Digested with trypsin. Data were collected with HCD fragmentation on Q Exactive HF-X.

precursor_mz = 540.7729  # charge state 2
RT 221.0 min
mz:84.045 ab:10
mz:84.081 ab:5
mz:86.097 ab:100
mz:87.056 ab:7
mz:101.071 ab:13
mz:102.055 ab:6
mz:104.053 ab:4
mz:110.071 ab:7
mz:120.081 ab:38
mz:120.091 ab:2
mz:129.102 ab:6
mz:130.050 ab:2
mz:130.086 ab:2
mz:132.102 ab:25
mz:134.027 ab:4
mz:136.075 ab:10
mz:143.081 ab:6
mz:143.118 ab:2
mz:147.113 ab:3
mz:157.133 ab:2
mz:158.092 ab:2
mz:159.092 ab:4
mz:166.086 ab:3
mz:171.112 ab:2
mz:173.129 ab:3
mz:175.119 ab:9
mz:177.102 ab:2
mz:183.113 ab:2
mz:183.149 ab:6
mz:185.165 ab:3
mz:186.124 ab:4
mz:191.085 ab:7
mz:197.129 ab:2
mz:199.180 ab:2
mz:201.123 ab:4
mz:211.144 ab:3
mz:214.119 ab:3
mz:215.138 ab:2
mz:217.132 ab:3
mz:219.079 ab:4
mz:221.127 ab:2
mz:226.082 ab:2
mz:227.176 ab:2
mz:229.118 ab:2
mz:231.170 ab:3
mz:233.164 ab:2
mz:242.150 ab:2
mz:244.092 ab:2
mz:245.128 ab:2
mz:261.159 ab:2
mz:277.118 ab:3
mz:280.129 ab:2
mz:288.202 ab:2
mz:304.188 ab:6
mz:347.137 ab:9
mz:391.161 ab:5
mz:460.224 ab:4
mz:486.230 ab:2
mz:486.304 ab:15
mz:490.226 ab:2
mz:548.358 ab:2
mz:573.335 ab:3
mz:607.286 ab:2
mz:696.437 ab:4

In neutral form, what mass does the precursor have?
Applying (m/z − 1.00728) × 2 yields 1079.531 Da.

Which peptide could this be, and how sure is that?
SMQLFENVI
Assignment confidence: 99%
Could also be: none

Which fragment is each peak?
imm(E-H2O) 84.045
imm(L/I) 86.097
imm(N) 87.056
imm(Q) 101.071
imm(E) 102.055
imm(M) 104.053
imm(F) 120.081
y1 132.102
int NV-CO 186.124
a2 191.085
int NV 214.119
b2 219.079
int EN-H2O 226.082
y2 231.170
int LF-CO 233.164
int QL 242.150
int EN 244.092
int LF 261.159
int FE 277.118
b3 347.137
int FEN 391.161
b4 460.224
int FENV 490.226
b5 607.286

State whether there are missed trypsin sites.
The peptide contains none.